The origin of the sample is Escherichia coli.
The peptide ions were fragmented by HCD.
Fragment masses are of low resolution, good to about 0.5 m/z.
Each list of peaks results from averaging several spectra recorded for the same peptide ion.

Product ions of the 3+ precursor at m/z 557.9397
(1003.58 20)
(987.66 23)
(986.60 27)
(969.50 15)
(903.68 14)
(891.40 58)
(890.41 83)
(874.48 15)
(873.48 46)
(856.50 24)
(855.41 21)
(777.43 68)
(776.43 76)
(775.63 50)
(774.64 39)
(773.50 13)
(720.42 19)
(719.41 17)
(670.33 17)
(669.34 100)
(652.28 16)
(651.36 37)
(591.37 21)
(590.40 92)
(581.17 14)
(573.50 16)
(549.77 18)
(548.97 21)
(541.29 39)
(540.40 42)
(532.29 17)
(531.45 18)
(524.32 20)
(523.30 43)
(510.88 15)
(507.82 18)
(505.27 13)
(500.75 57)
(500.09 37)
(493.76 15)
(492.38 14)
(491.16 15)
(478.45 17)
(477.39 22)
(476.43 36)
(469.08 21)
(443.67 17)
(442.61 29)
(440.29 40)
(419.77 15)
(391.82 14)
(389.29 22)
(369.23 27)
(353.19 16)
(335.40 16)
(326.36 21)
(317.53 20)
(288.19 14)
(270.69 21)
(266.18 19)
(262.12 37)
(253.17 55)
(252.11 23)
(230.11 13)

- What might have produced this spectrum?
  HNTSTQLNGENSTLR
Confidence: 99%

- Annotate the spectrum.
  b6+ = 669.34, y5+ = 590.40, y8+ = 890.41, y7+ = 776.43, y8+ isotope = 891.40, b5-H2O+ = 523.30, b4+ = 440.29, b6-H2O+ or y12-H2O++ = 651.36, y4+ = 476.43, b2+ = 252.11, y3+ = 389.29, y5+ isotope = 591.37, b5-H2O+ isotope = 524.32, y9+ = 1003.58, b6+ isotope = 670.33, y6+ = 719.41, b3+ = 353.19, b6++ = 335.40, b7++ = 391.82, y2+ = 288.19

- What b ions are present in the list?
  b2, b3, b4, b6 and b7.